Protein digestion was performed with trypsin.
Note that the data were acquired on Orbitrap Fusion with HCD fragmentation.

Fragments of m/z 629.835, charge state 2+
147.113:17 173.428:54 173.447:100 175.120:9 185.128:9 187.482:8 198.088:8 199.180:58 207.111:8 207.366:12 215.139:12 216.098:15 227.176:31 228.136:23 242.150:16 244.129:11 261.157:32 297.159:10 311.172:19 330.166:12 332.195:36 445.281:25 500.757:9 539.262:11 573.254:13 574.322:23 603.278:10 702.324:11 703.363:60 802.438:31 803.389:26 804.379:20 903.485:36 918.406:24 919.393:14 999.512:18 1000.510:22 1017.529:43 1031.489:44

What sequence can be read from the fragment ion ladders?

Neutral precursor mass: 1257.655 Da, from m/z 629.835 at charge 2+.

The y series is read from the C-terminus and starts from water plus a proton (19.018):
y1 147.113: +128.095 = K
y2 261.157: +114.044 = N
y3 332.195: +71.038 = A
y4 445.281: +113.086 = L/I
y5 574.322: +129.041 = E
y6 703.363: +129.041 = E
y7 802.438: +99.075 = V
y8 903.485: +101.047 = T
y9 1017.529: +114.044 = N
Last y ion to whole peptide (MH+): 241.13 = possibly L/I + Q (order not shown)

Reading, N- to C-terminus: [gap 241.13]NTVEELANK (unresolved stretches are given as masses). I and L are not distinguished.

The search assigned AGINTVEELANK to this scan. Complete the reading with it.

The gap of 241.13 is AGI, calculated 241.143.
Peptide mass: 1257.656 Da (calculated).

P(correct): 99%
Assigned peaks: y1+ at 147.113; internal-LA at 185.128; internal-NT-H2O at 198.088; internal-NT at 216.098; internal-IN at 228.136; b3+ at 242.150; y2-NH3+ at 244.129; y2+ at 261.157; internal-TVE at 330.166; y3+ at 332.195; y4+ at 445.281; y9-NH3++ at 500.757; y5+ at 574.322; y6+ at 703.363; y7+ at 802.438; y8+ at 903.485; y9-H2O+ at 999.512; y9-NH3+ at 1000.510; y9+ at 1017.529